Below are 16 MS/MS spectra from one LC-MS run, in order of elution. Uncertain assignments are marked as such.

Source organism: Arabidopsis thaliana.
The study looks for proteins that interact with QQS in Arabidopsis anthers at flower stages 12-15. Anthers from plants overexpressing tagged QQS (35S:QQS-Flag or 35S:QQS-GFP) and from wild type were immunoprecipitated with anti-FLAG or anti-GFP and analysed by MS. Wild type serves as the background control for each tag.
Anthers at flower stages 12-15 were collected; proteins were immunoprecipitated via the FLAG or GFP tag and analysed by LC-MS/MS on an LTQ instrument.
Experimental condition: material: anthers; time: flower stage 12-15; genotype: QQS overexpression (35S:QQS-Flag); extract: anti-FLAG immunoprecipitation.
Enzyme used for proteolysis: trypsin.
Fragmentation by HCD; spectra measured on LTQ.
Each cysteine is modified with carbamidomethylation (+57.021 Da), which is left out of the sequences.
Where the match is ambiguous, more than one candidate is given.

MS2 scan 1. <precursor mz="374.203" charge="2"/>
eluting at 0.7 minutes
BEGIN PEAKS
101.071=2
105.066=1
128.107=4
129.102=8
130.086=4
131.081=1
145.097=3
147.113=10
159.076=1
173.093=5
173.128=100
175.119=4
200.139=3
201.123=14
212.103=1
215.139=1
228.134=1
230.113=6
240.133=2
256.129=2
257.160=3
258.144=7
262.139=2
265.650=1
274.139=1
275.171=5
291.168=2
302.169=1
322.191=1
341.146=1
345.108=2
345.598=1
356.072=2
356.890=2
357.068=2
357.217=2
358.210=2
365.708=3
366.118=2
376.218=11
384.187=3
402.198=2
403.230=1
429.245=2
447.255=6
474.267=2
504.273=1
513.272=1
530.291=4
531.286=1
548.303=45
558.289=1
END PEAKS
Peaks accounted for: y1-H2O (129.102); y1-NH3 (130.086); y1 (147.113); y4-H2O (429.245); y4 (447.255); y5 (504.273)
Peptide candidates:
* KDGSNVK - 50%
Precursor neutral mass: 746.391 Da

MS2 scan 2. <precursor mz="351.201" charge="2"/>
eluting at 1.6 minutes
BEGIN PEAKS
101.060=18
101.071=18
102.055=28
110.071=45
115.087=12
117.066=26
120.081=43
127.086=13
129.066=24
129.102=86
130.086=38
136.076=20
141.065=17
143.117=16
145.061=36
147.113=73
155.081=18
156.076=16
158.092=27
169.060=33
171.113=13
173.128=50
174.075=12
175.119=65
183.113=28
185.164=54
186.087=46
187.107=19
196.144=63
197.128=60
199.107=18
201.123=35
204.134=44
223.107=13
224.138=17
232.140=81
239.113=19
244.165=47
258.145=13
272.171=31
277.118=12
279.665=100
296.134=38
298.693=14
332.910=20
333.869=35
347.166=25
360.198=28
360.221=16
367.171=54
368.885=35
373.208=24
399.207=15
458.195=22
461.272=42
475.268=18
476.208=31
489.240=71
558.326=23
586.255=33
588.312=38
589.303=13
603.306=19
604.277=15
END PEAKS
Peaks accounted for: none made
Peptide candidates: not identified
Precursor neutral mass: 700.387 Da

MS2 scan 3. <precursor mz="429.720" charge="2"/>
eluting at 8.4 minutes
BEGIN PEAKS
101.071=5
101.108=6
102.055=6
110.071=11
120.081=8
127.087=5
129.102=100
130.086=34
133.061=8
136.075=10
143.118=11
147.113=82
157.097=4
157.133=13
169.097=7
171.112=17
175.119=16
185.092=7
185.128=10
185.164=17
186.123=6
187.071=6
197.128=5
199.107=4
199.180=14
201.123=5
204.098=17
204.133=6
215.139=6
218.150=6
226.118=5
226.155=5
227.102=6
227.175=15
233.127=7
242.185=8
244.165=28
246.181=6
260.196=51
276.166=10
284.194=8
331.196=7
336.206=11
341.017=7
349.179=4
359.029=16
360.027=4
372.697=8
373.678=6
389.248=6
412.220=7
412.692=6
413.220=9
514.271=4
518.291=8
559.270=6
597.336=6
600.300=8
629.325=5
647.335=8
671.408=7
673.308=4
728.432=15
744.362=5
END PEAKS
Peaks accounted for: imm(E) (102.055); y1 (175.119); y2 (276.166); y6++ (372.697); y3 (389.248); y4 (518.291); y5-H2O (629.325); y5 (647.335)
Peptide candidates:
* NPEEITR - 80%
* NPEELTR - 10%
The I/L forms fit the peaks equally well.
Precursor neutral mass: 857.425 Da

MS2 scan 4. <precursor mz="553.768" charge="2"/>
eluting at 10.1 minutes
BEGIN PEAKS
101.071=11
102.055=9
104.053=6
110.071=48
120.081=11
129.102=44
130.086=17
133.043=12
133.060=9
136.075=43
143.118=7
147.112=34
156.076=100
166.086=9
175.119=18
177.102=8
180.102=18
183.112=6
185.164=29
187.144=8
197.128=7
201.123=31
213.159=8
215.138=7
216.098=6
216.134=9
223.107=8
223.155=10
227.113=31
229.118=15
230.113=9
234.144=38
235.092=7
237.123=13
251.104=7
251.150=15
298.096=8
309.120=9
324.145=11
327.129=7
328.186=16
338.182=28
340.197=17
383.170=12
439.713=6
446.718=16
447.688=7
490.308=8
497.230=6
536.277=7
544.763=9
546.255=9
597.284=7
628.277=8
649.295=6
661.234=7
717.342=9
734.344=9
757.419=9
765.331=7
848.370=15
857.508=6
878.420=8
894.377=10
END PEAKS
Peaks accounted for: imm(H) (110.071); imm(F) (120.081); y1-H2O (129.102); y1-NH3 (130.086); imm(C(cam)) (133.043); y1 (147.112); a2 (185.164); b2 (213.159); y2-H2O (216.134); y2 (234.144); y7++ (447.688); y8++ (497.230); parent-H2O++ (544.763); y5 (597.284); y6 (734.344); y7 (894.377)
Peptide candidates:
* LVCHTFDSK - 95%
Chemical formula: C48H75N13O15S | Precursor neutral mass: 1105.521 Da

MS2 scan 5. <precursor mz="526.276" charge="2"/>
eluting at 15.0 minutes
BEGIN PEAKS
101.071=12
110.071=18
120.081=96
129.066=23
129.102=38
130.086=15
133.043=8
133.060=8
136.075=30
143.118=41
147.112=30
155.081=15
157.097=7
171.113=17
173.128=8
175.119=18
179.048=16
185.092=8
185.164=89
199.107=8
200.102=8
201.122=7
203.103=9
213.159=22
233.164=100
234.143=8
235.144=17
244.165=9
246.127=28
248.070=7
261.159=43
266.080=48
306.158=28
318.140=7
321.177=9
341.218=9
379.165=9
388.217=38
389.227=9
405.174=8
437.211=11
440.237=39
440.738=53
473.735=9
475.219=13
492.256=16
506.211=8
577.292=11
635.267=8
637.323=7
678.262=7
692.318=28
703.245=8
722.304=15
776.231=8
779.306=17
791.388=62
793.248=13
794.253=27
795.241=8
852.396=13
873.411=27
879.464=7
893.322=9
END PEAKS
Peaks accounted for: imm(Q) (101.071); imm(F) (120.081); y1-H2O (129.102); y1-NH3 (130.086); y1 (147.112); a2 (233.164); y2 (234.143); b2 (261.159); y3 (321.177); y5 (577.292); y6 (692.318); y7 (791.388)
Peptide candidates:
* FLVDQQSSK - 90%
Chemical formula: C46H74N12O16 | Precursor neutral mass: 1050.537 Da

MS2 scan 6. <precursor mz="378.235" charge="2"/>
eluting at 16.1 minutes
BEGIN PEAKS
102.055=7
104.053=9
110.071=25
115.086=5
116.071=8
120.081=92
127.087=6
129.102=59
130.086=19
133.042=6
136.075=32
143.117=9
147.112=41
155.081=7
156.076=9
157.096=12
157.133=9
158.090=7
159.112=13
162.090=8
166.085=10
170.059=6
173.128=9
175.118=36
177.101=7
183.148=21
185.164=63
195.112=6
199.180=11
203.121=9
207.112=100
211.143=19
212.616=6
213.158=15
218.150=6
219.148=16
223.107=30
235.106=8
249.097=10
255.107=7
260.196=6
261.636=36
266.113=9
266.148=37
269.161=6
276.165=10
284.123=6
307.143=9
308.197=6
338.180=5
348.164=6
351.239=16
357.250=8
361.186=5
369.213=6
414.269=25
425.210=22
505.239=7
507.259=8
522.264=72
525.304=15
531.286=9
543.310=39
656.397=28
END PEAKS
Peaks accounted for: imm(E) (102.055); y1-H2O (129.102); y1-NH3 (130.086); y1 (147.112); a2 (185.164); b2 (213.158); y2 (260.196); EGP-H2O internal (266.113); EGP internal (284.123); y3 (357.250); y4 (414.269); y5-H2O (525.304); y5 (543.310); y6 (656.397)
Peptide candidates:
* VLEGPLK - 98%
Chemical formula: C35H62N8O10 | Precursor neutral mass: 754.455 Da

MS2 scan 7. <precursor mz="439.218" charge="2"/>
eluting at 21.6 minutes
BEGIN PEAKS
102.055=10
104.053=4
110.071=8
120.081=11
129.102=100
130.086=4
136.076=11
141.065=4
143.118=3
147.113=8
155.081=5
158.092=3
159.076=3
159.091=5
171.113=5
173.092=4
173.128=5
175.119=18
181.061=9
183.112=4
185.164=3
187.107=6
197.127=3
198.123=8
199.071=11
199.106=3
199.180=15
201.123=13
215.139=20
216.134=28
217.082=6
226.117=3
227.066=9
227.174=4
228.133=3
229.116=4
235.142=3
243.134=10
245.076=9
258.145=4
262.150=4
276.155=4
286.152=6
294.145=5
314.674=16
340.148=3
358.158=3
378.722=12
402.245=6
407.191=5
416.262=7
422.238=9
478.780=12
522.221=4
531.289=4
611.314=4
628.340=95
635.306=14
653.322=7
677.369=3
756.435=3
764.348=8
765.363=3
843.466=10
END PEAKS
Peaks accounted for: imm(E) (102.055); imm(M) (104.053); y1-H2O (129.102); y1-NH3 (130.086); y1 (147.113); a2 (215.139); b2 (243.134); y2-H2O (258.145); y2 (276.155); y3 (407.191); y4 (522.221); y5 (635.306); y6 (764.348)
Peptide candidates:
* LELDMEK - 90%
Chemical formula: C37H64N8O14S | Precursor neutral mass: 876.421 Da
Apparently also in the isolation window: EDLLSKPENIR (3+, m/z 438.57): y1 (175.119); b2 (245.076); b3 (358.158); y3 (402.245); y4 (531.289); y5 (628.340); y6 (756.435); y7 (843.466)

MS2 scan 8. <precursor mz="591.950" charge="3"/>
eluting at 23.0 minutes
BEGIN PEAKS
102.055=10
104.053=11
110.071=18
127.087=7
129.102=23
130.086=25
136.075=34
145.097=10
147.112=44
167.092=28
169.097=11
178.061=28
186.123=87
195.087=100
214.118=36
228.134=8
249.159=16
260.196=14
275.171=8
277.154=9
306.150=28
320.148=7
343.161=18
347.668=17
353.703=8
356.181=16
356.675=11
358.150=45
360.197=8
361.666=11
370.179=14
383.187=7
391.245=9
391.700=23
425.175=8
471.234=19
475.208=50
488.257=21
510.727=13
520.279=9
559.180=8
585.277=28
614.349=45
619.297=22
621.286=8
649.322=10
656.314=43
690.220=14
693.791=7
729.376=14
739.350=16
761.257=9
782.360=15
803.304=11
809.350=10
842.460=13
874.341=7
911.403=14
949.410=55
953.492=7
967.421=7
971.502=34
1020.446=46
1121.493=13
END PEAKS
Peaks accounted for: imm(E) (102.055); imm(M) (104.053); imm(H) (110.071); imm(Y) (136.075); y3 (360.197); y4-NH3 (471.234); y4 (488.257); y5 (619.297); y6 (782.360); y7 (911.403)
Peptide candidates:
* SGHKPNLEEYMQNAR - 90%
Chemical formula: C74H116N24O25S | Precursor neutral mass: 1772.828 Da

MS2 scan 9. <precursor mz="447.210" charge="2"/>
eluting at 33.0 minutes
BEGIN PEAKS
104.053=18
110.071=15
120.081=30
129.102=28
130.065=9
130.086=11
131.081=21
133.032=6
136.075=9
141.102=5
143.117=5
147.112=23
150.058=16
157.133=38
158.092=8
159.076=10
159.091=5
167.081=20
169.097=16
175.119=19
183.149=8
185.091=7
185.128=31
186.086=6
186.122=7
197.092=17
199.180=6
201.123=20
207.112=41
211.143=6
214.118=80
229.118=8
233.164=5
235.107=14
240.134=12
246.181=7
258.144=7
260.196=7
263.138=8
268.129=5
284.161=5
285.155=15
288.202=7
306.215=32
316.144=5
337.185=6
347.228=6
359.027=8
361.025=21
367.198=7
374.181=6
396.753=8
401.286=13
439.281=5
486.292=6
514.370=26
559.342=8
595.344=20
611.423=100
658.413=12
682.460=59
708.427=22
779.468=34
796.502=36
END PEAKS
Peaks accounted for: none made
Peptide candidates: no confident match
Precursor neutral mass: 892.405 Da

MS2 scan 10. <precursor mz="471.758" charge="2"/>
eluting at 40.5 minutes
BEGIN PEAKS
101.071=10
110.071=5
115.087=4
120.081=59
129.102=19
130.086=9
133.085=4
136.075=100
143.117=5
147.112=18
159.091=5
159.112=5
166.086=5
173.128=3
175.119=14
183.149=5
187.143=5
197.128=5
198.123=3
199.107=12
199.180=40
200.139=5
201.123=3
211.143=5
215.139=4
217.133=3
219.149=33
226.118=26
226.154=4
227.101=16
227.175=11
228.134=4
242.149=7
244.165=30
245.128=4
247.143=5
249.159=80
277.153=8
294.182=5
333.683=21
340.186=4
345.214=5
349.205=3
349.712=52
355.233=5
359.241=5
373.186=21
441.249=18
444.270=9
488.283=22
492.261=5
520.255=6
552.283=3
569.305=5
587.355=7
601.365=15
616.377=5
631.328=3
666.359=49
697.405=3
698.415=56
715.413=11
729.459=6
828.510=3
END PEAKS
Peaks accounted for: imm(Q) (101.071); imm(F) (120.081); y1-H2O (129.102); y1-NH3 (130.086); imm(Y) (136.075); y1 (147.112); LP-CO internal (183.149); PQ-CO internal (198.123); LP internal (211.143); PQ internal (226.118); a2 (249.159); b2 (277.153); y2 (294.182); y5++ (333.683); PQF internal (373.186); y3 (441.249); PQFF internal (520.255); y4-NH3 (552.283); y4 (569.305); b5-H2O (631.328); y5 (666.359)
Peptide candidates:
* YLPQFFK - 85%
Chemical formula: C49H67N9O10 | Precursor neutral mass: 941.501 Da

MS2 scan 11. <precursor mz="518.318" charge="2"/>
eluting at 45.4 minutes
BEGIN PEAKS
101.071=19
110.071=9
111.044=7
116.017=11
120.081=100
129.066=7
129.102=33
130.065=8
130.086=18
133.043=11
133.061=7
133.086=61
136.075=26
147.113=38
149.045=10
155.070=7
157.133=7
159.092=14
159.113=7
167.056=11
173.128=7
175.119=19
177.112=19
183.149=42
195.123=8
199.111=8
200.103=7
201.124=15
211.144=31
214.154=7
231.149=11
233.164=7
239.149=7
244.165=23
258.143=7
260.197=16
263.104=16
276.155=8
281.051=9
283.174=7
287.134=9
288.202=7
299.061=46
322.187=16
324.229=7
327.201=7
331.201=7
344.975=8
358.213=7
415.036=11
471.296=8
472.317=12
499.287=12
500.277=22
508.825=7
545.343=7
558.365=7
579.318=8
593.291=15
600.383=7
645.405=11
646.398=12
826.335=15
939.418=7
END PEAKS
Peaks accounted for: none made
Peptide candidates: unassigned
Precursor neutral mass: 1034.621 Da

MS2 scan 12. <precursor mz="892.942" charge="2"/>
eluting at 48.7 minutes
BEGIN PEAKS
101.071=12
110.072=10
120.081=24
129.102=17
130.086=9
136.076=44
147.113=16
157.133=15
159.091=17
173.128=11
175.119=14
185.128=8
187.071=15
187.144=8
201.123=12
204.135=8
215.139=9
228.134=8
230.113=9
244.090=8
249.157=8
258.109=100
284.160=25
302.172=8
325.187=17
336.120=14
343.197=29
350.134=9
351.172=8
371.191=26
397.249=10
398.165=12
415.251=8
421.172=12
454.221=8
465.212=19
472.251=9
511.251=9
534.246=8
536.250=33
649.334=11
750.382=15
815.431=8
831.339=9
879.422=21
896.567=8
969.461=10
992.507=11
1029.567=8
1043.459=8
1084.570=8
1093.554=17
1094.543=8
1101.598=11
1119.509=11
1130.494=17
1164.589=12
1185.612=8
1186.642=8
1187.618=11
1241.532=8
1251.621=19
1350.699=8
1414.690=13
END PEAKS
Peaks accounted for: y1-H2O (129.102); y1-NH3 (130.086); imm(Y) (136.076); y1 (147.113); AI-CO internal (157.133); AI internal (185.128); b2 (187.071); TL-CO internal (187.144); y2 (204.135); TL internal (215.139); a3 (230.113); b3 (258.109); a4 (343.197); y3 (351.172); b4 (371.191); y4 (465.212); y5-CH4SO (472.251); y5 (536.250); y6 (649.334); y7 (750.382); y8 (879.422); y9 (992.507); y10 (1093.554); y11 (1164.589); y12-CH4SO (1187.618); y12 (1251.621); y13 (1414.690)
Peptide candidates:
* ADAIYSATLETIANM[Oxidation]GK - 99%
Chemical formula: C76H125N19O28S | Taxon: Arabidopsis thaliana | Precursor neutral mass: 1783.869 Da

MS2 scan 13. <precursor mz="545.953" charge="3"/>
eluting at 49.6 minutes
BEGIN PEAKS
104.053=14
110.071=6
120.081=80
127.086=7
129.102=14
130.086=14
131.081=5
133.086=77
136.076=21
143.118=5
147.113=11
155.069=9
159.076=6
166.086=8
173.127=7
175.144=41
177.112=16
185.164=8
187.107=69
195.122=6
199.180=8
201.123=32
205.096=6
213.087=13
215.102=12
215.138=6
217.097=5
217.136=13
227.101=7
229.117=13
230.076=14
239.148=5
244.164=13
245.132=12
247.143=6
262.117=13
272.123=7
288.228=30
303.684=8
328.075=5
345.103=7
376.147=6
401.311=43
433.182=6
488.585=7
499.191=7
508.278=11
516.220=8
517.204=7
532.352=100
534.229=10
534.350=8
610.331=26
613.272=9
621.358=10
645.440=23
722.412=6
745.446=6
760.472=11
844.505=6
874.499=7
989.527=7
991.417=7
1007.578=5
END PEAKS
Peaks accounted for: none made
Peptide candidates: no confident match
Precursor neutral mass: 1634.837 Da

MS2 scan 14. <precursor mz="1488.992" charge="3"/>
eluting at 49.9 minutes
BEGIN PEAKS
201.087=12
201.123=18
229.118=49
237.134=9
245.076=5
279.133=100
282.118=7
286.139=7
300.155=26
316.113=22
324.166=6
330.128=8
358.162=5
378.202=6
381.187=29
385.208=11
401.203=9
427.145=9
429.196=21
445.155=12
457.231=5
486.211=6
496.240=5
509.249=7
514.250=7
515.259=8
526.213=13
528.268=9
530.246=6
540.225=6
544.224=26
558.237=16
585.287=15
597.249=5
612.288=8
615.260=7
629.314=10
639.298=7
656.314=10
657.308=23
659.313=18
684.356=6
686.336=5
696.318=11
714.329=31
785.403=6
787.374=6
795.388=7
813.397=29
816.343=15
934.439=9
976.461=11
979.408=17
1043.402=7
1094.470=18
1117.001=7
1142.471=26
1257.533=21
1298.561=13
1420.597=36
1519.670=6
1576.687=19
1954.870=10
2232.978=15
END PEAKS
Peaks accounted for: none made
Peptide candidates: none found
Precursor neutral mass: 4463.954 Da

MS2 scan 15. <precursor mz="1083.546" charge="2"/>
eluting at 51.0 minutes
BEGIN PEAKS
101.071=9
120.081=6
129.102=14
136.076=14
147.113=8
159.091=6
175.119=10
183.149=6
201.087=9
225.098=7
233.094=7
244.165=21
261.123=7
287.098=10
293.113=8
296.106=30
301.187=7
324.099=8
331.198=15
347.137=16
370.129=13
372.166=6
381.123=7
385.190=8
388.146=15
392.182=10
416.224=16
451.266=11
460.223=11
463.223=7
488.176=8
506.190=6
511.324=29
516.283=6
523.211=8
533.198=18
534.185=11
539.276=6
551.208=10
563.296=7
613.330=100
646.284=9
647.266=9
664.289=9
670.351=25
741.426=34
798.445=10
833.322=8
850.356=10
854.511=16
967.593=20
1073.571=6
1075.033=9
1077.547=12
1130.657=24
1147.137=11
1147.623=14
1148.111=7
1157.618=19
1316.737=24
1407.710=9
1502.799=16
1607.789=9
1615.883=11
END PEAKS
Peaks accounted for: imm(Q) (101.071); imm(Y) (136.076); y1 (175.119); b3 (347.137); b4 (460.223); parent-NH3++ (1075.033); y10 (1157.618); y12 (1407.710); y14 (1607.789)
Peptide candidates:
* SMQLVAESYPDLESLNITR - 85%
Chemical formula: C93H152N24O33S | Precursor neutral mass: 2165.077 Da

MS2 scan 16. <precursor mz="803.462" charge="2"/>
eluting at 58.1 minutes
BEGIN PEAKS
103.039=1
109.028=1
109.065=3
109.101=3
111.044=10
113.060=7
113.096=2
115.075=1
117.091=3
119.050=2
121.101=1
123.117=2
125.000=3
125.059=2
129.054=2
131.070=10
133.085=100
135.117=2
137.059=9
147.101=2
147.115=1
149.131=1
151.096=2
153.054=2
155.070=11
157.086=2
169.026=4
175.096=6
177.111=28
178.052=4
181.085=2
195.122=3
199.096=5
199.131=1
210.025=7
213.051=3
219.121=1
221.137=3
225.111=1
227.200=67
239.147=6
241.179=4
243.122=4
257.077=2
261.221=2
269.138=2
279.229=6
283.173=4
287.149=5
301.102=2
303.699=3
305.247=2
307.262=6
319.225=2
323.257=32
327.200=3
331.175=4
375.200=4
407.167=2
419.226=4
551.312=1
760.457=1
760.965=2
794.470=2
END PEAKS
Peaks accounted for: none made
Peptide candidates: unassigned
Precursor neutral mass: 1604.909 Da